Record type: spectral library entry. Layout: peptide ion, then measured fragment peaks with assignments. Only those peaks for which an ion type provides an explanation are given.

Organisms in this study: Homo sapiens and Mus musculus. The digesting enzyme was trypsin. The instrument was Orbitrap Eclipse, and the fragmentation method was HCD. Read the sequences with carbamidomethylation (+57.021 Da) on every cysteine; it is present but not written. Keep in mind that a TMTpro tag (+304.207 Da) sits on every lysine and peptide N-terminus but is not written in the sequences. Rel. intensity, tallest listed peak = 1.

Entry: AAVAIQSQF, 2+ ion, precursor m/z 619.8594
120.081	0.044 immonium F
157.134	0.024 internal AI-CO
166.086	0.046 y1
185.128	0.011 internal AI
188.103	0.013 internal QS-CO
198.087	0.065 internal QS-H2O
216.098	0.115 internal QS
242.150	0.034 internal IQ
276.134	0.110 y2-H2O
277.118	0.101 y2-NH3
294.145	0.020 y2
305.215	0.044 tag ion
348.257	0.029 a1
364.151	0.022 y3-NH3
376.252	0.160 b1
419.294	0.024 a2
447.289	0.303 b2
491.225	0.013 y4-H2O
518.362	0.057 a3
546.357	0.546 b3
589.399	0.040 a4
617.394	1.000 b4
702.483	0.037 a5
730.478	0.209 b5
858.535	0.029 b6
P(correct): 99%

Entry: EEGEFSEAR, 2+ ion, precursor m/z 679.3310
120.081	0.204 immonium F
157.108	0.034 y1-H2O
158.092	0.219 y1-NH3
175.119	0.647 y1
187.071	0.050 internal EG
189.087	0.024 internal SE-CO
199.071	0.033 internal SE-H2O
217.082	0.081 internal SE
217.097	0.048 internal FS-H2O
229.129	0.138 y2-NH3
235.108	0.069 internal FS
246.156	1.000 y2
277.119	0.028 internal EF
288.119	0.044 internal SEA
298.103	0.067 internal EGE-H2O
305.214	0.112 tag ion
316.114	0.082 internal EGE
346.140	0.048 internal EFS-H2O
358.172	0.026 y3-NH3
364.150	0.035 internal EFS
375.198	0.064 y3
406.262	0.075 a1
434.257	0.172 b1
435.188	0.027 internal FSEA
445.205	0.050 y4-NH3
462.231	0.091 y4
535.305	0.028 a2
563.300	0.118 b2
591.290	0.031 y5-H2O
592.273	0.059 y5-NH3
609.298	0.402 y5
620.320	0.101 b3
721.369	0.114 a4
738.342	0.032 y6
749.363	0.543 b4
795.362	0.507 y7
868.436	0.041 a5
896.431	0.151 b5
906.395	0.060 y8-H2O
907.377	0.032 y8-NH3
924.405	0.406 y8
955.464	0.035 a6
965.451	0.092 b6-H2O
983.464	0.088 b6
1084.506	0.045 a7
1094.493	0.046 b7-H2O
1112.505	0.136 b7
P(correct): 99%

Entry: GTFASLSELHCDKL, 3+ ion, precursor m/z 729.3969
120.081	0.190 immonium F
159.076	0.049 internal AS
173.128	0.072 internal SL-CO
183.113	0.069 internal SL-H2O
199.071	0.063 internal SE-H2O
201.123	0.056 internal SL
217.082	0.090 internal SE
223.155	0.082 internal LH-CO
251.150	0.152 internal LH
298.097	0.137 internal HC
305.214	0.367 tag ion
362.236	0.127 b1
413.124	0.115 internal HCD
435.289	0.061 a2
463.284	0.287 b2
488.764	0.396 y5^2
548.337	0.051 internal DK
564.404	0.595 y2
582.358	0.153 a3
610.352	0.529 b3
653.395	0.087 a4
674.365	0.057 b10^2
679.431	0.418 y3
681.389	0.802 b4
708.367	0.090 internal CDK
740.427	0.078 a5
750.411	0.610 b5-H2O
768.421	0.991 b5
811.893	0.093 b12^2
822.439	0.055 y4-NH3
839.461	1.000 y4
853.510	0.120 a6
863.495	0.181 b6-H2O
881.505	0.330 b6
940.543	0.061 a7
950.527	0.260 b7-H2O
968.538	0.305 b7
976.520	0.504 y5
1069.586	0.163 a8
1079.569	0.311 b8-H2O
1089.605	0.138 y6
1097.580	0.761 b8
1182.672	0.059 a9
1210.665	0.356 b9
1305.679	0.128 y8
1505.792	0.063 y10
P(correct): 99%